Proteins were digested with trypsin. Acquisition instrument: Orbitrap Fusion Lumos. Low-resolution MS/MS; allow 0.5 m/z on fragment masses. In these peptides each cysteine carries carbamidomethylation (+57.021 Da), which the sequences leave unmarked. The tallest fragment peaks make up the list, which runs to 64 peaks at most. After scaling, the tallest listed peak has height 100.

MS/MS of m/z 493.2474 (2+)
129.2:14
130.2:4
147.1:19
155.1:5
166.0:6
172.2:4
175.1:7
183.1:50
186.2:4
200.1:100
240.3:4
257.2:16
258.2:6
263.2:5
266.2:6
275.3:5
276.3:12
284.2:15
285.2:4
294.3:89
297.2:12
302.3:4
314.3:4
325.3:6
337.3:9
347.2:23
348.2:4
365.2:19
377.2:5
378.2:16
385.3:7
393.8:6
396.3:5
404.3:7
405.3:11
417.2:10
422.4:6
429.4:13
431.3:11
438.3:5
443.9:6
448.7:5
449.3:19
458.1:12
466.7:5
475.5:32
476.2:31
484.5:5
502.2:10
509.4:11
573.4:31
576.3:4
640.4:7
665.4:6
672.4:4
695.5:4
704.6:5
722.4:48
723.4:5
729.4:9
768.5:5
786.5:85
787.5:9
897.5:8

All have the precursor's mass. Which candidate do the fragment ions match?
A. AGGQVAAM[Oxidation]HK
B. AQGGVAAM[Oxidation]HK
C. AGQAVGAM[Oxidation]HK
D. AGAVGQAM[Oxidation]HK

AQGGVAAM[Oxidation]HK, option B. Matched b and y ions by option: 12 for A, 15 for B, 11 for C and 11 for D.

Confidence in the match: confident
Annotated peaks: 129.2 y1-H2O, 147.1 y1, 172.2 a2, 183.1 b2-NH3, 200.1 b2, 240.3 b3-NH3, 257.2 b3, 266.2 y2-H2O, 284.2 y2, 297.2 b4-NH3, 314.3 b4, 365.2 y7++, 393.8 y8++, 396.3 b5-NH3, 431.3 y3, 458.1 y9++, 502.2 y4, 573.4 y5, 672.4 y6, 729.4 y7, 768.5 y8-H2O, 786.5 y8, 787.5 y8 13C, 897.5 y9-NH3